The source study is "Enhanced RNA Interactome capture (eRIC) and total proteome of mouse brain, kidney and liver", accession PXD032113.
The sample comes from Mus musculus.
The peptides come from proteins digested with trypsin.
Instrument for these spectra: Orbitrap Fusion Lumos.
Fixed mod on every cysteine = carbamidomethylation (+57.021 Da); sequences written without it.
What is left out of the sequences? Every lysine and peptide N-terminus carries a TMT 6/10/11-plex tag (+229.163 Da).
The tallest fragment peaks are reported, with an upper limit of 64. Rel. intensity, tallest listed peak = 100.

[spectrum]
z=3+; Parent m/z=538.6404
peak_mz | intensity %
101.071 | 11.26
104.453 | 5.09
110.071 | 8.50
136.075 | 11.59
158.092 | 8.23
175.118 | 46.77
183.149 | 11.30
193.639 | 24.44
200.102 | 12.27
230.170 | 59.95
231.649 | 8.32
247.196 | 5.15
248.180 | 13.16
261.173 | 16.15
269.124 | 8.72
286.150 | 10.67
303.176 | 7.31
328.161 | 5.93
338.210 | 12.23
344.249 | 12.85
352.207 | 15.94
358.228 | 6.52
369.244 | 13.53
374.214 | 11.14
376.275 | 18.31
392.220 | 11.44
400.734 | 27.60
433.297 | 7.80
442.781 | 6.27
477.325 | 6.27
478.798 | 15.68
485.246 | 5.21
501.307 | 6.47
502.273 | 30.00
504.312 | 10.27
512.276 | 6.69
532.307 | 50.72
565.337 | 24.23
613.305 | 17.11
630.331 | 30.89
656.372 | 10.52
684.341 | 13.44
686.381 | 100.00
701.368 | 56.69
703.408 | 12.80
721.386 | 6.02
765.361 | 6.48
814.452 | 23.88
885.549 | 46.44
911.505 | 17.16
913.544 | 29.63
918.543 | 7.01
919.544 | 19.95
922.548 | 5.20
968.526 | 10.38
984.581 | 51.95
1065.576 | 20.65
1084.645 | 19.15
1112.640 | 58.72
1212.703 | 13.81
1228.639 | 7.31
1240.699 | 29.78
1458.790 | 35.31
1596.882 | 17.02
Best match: RYPGPLAQQAQR
Certainty: secure
Other possibilities: none
Intensity explained: 74%; Backbone bonds with an ion: 11 of 11; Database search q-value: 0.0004; Protein's organism: Mus musculus; Neutral mass: 1612.899 Da
Fragment annotation:
| m/z | ion |
|---|---|
| 175.12 | y1 |
| 303.18 | y2 |
| 374.21 | y3 |
| 502.27 | y4 |
| 630.33 | y5 |
| 701.37 | y6 |
| 814.45 | y7 |
| 911.51 | y8 |
| 968.53 | y9 |
| 1065.58 | y10 |
| 1228.64 | y11 |
| 193.64 | b1²⁺ |
| 703.41 | b4 |
| 352.21 | b4²⁺ |
| 400.73 | b5²⁺ |
| 913.54 | b6 |
| 984.58 | b7 |
| 1112.64 | b8 |
| 1240.70 | b9 |
| 656.37 | b10²⁺ |
| 158.09 | y1-NH3 |
| 286.15 | y2-NH3 |
| 485.25 | y4-NH3 |
| 613.31 | y5-NH3 |
| 684.34 | y6-NH3 |
| 532.31 | b2-NH3 |
| 686.38 | b4-NH3 |
| 392.22 | b5-NH3²⁺ |
| 885.55 | a6 |
| 1084.65 | a8 |
| 1212.70 | a9 |
| 200.10 | internal-AQ |
| 328.16 | internal-AQQ |
| 101.07 | imm. Q |
| 136.08 | imm. Y |
| 230.17 | cleaved tag |